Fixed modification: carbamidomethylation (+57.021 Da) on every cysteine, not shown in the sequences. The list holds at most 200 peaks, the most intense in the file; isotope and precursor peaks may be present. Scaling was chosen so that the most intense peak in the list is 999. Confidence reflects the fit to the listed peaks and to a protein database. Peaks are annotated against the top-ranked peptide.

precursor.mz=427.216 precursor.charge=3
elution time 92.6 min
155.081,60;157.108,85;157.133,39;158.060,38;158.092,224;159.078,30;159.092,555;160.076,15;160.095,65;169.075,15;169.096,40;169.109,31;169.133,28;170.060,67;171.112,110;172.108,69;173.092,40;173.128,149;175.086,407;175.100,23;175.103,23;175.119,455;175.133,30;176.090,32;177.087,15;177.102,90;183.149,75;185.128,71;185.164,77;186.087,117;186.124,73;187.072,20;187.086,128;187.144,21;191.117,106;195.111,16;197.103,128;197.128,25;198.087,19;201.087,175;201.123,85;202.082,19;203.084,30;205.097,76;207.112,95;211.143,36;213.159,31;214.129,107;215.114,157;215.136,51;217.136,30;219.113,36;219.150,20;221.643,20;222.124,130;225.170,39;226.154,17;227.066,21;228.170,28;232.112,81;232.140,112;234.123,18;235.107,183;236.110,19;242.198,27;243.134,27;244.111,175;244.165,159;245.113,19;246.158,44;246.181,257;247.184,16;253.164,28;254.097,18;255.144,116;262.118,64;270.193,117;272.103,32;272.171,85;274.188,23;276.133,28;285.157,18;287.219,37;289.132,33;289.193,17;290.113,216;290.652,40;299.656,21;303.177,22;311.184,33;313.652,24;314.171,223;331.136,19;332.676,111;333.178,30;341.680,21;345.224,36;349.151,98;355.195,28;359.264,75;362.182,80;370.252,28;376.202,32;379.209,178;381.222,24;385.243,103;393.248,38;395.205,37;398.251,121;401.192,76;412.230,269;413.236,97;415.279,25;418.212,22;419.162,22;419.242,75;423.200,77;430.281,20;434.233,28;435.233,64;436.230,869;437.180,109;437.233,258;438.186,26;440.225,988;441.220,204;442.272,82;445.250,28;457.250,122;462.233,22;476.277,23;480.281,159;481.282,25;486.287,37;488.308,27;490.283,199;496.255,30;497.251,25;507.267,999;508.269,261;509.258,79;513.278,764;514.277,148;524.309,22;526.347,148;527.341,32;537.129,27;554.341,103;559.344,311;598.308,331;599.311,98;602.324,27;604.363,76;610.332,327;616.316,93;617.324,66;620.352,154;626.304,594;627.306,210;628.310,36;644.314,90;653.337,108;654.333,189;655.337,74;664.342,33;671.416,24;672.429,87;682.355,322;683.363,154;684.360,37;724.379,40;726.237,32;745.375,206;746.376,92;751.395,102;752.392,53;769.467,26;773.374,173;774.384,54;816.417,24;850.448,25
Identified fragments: 175.119 (y1+ +R), 232.140 (y2+ +G), 379.209 (y3+ +F), 436.230 (y4+ +G), 507.267 (y5+ +A), 654.333 (y6+ +F), 214.129 (b2+ +RG), 311.184 (b3+ +P), 440.225 (b4+ +E), 626.304 (b5+ +W), 313.652 (b5++), 773.374 (b6+ +F), 157.108 (y1-H2O+), 158.092 (y1-NH3+), 215.114 (y2-NH3+), 362.182 (y3-NH3+), 197.103 (b2-NH3+), 423.200 (b4-NH3+), 412.230 (a4+), 598.308 (a5+), 745.375 (a6+), 262.118 (int(GFG)), 276.133 (int(FAG)), 159.092 (immonium W), 160.095 (immonium W M+1), 413.236 (a4+ M+1), 437.233 (y4+ M+1), 508.269 (y5+ M+1), 599.311 (a5+ M+1), 627.306 (b5+ M+1), 628.310 (b5+ M+2), 655.337 (y6+ M+1), 746.376 (a6+ M+1), 774.384 (b6+ M+1)
Best match: RGPEWFAGFGR
Match confidence: 0.99
Modifications: none; Calculated monoisotopic mass: 1278.6258 Da; Bond coverage: 9 of 10; Neutral mass: 1278.626 Da

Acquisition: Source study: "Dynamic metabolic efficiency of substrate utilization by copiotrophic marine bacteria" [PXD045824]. Species in the dataset: Alteromonas macleodii and Ruegeria pomeroyi DSS-3. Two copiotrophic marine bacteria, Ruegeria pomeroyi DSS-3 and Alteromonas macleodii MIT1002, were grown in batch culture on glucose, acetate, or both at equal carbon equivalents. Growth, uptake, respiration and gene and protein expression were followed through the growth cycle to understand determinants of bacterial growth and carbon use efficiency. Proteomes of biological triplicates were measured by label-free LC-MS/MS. Conditions of this sample: strain: DSS-3; material: cells; medium: glucose + acetate. Enzyme used for proteolysis: trypsin. Which instrument? Orbitrap Fusion.